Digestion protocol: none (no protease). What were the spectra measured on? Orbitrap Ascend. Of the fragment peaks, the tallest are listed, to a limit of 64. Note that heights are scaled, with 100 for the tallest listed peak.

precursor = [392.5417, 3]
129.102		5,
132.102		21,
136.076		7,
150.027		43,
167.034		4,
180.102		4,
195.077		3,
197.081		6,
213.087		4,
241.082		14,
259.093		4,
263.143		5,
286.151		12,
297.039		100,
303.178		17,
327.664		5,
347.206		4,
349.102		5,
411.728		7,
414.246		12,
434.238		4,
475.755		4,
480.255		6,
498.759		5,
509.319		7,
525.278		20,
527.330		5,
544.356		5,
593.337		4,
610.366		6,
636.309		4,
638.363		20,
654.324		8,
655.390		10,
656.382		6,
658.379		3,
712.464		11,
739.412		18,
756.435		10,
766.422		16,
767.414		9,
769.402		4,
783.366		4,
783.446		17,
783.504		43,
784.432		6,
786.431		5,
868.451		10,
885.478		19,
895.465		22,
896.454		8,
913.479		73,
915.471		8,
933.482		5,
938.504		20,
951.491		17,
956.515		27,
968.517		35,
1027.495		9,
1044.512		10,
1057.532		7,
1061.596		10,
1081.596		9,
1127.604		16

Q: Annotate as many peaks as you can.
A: 132.102 is y1, 263.143 is y2, 286.151 is b2, 414.246 is b3, 509.319 is b4-H2O, 527.330 is b4, 638.363 is b5-NH3, 655.390 is b5, 756.435 is a6, 766.422 is b6-H2O, 784.432 is b6, 885.478 is a7, 895.465 is b7-H2O, 896.454 is b7-NH3, 913.479 is b7, 1027.495 is b8-NH3, 1044.512 is b8

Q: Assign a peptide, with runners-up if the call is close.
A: REKLQEEML
ID confidence: almost certain

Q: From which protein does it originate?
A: Vimentin (VIM, P08670), residues 186 to 194.

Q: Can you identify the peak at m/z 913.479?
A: Ion b7 is the peak at m/z 913.479: the first 7 residues (REKLQEE), charge 1+.

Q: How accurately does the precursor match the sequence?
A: Since the calculated m/z is 392.5411, the error works out to +1.4 ppm.